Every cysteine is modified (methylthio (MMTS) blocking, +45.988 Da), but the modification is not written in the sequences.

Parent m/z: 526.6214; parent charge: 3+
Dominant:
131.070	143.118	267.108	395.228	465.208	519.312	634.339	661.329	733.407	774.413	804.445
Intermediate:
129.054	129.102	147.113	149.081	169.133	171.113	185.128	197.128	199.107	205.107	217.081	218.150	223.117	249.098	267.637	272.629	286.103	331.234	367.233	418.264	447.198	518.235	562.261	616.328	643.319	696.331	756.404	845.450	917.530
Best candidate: EHPTPVLAVDTSLAK, 99%
Molecular formula: C70H116N18O23; Calculated mass: 1576.8461 Da; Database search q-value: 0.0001; Measured neutral mass: 1576.842 Da; Stretches of unproven order: E1-H2, P3-T4
Fragment annotation: y_1 147.113, y_2 218.150, y_3 331.234, y_4 418.264, y_5 519.312, y_6 634.339, y_7 733.407, y_8 804.445, y_9 917.530, b_2 267.108, b_4 465.208, b_5 562.261, b_6 661.329, b_7 774.413, b_8 845.450, y_1-18 129.102, y_6-18 616.328, b_2-18 249.098, b_4-18 447.198, b_5-18^2+ 272.629, b_6-18 643.319, b_7-18 756.404, internal AV-28 143.118, internal PV-28 169.133, internal AV 171.113, internal LA 185.128, internal PV 197.128, internal PT 199.107, internal DT 217.081, internal PTPV 395.228

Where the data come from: Sample: Marchantia polymorpha. Protein cleavage by trypsin. The mass spectrometer used was Orbitrap Exploris 480, with HCD as the fragmentation method.